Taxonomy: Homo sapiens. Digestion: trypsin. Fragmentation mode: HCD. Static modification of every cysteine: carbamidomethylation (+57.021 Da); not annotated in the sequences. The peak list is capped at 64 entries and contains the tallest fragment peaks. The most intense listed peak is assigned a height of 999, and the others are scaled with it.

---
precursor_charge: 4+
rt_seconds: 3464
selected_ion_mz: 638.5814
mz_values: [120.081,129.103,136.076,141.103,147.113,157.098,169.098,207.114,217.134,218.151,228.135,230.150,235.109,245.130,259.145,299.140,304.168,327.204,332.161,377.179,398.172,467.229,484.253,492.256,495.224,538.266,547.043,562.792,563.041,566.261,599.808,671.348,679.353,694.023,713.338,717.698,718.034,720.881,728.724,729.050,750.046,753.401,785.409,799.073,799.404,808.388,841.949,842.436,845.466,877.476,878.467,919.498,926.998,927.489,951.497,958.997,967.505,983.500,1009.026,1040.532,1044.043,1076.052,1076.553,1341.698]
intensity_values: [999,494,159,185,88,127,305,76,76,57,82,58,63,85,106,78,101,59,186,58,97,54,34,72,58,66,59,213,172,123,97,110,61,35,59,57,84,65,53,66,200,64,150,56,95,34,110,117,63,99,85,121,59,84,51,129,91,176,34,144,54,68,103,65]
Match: GVFPAYYAIEVTKEPEHM(ox)AALAK
Conf.: 0.99
Calculated monoisotopic mass: 2550.2828 Da
Mass error: +5.3 ppm
Cleavages seen: 13 of 22
From protein: C-Jun-amino-terminal kinase-interacting protein 1 (MAPK8IP1, Q9UQF2)
Residues: 537-559
Species: Homo sapiens
Peaks accounted for:
m/z 120.081: imm F
m/z 129.103: a2
m/z 136.076: imm Y
m/z 141.103: internal PA-CO
m/z 147.113: y1
m/z 157.098: b2
m/z 169.098: internal PA
m/z 207.114: internal AY-CO
m/z 217.134: internal FP-CO
m/z 218.151: y2
m/z 230.150: internal TK
m/z 235.109: internal AY
m/z 245.130: internal FP
m/z 304.168: b3
m/z 327.204: internal AALA
m/z 332.161: internal PAY
m/z 398.172: internal AYY
m/z 492.256: y9++
m/z 495.224: internal PAYY
m/z 562.792: y20++++
m/z 563.041: y20++++ isotope
m/z 566.261: internal PAYYA
m/z 671.348: y12++
m/z 679.353: internal PAYYAI
m/z 694.023: y18+++
m/z 717.698: y19+++
m/z 718.034: y19+++ isotope
m/z 720.881: y13++
m/z 750.046: y20+++
m/z 753.401: y14-CH4SO++
m/z 785.409: y14++
m/z 799.073: y21+++
m/z 799.404: y21+++ isotope
m/z 841.949: y15++
m/z 845.466: y16-CH4SO++
m/z 877.476: y16++
m/z 919.498: y9-CH4SO
m/z 926.998: y17-CH4SO++
m/z 958.997: y17++
m/z 983.500: y9
m/z 1040.532: y18++
m/z 1044.043: y19-CH4SO++
m/z 1076.052: y19++
m/z 1076.553: y19++ isotope
m/z 1341.698: y12